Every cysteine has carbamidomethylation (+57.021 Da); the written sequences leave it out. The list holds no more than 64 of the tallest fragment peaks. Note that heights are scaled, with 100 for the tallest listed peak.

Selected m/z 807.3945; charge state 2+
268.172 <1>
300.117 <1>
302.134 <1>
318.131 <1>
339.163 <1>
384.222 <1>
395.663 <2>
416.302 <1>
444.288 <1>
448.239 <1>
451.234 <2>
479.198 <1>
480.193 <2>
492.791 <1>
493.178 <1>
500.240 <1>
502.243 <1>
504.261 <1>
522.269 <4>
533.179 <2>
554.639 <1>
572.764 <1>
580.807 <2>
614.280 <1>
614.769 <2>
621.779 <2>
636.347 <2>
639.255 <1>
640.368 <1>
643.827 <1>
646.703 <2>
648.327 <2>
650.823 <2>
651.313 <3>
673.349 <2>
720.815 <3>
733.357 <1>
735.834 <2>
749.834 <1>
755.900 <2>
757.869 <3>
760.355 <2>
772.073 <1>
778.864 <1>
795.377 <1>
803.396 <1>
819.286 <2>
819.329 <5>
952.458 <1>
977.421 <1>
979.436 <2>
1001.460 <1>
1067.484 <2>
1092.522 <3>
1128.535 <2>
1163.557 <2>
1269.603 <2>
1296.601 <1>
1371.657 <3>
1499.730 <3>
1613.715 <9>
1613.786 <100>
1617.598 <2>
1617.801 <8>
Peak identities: 448.239 (y4) | 979.436 (y9) | 1092.522 (y10 +L) | 1163.557 (y11 +A) | 650.823 (y12++ +H) | 1371.657 (y13 +A) | 451.234 (b4) | 522.269 (b5 +A) | 952.458 (b9) | 1067.484 (b10 +D) | 504.261 (b5-H2O) | 803.396 (b8-H2O) | 1613.786 (p)
Putative peptide: LEAHALDAMDVEATK - very likely
Mods: none
Chemical formula: C68H112N18O25S
Precursor mass error: -1.4 ppm
Explained intensity: 57%
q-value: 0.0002
Stretches of unproven order: L1-E2, D7-M9, E12-K15

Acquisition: The sample analysed here came from Brucella abortus. Experimental condition: material: cell lysate; extract: Strep-tag affinity pull-down of MpcA (MagStrep XT beads). Digestion was done with trypsin. The spectra were recorded on timsTOF Pro.